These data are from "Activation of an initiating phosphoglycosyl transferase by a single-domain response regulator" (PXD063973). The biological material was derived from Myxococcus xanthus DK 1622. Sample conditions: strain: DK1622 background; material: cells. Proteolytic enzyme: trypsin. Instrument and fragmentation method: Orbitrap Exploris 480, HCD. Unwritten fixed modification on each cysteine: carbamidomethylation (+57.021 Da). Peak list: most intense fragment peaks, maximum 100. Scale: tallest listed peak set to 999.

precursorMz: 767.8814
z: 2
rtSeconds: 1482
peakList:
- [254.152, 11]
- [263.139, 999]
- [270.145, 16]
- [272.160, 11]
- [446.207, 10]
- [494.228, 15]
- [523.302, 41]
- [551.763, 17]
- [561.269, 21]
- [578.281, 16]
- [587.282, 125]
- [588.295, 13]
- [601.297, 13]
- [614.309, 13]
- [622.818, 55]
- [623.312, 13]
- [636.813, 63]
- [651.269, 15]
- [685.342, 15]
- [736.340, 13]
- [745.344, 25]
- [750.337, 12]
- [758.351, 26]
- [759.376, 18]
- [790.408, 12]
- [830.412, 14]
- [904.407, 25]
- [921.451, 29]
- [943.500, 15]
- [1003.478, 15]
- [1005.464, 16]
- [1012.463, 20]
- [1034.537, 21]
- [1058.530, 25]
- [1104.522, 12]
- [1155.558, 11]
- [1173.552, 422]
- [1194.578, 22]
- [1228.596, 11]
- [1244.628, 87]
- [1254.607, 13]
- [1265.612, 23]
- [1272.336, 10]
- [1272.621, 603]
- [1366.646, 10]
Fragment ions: [(263.14, "y2"), (270.15, "b3"), (523.30, "b5"), (578.28, "b11-H2O++"), (587.28, "b11++"), (636.81, "b12++"), (685.34, "b13++"), (759.38, "p-NH3++"), (943.50, "b9"), (1012.46, "y9"), (1058.53, "b10"), (1173.55, "b11"), (1244.63, "a12"), (1254.61, "b12-H2O"), (1265.61, "y11"), (1272.62, "b12"), (1366.65, "y12")]
Best candidate: APTPRPPPEDDVPF
Posterior probability: 0.99
PTMs: none | Mass error: +1.2 ppm | Intensity explained: 84% | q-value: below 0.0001 | Protein match: Exodeoxyribonuclease 7 small subunit (xseB, Q1D3G1) | Order taken from the database: A1-P2, P4-R5, P6-E9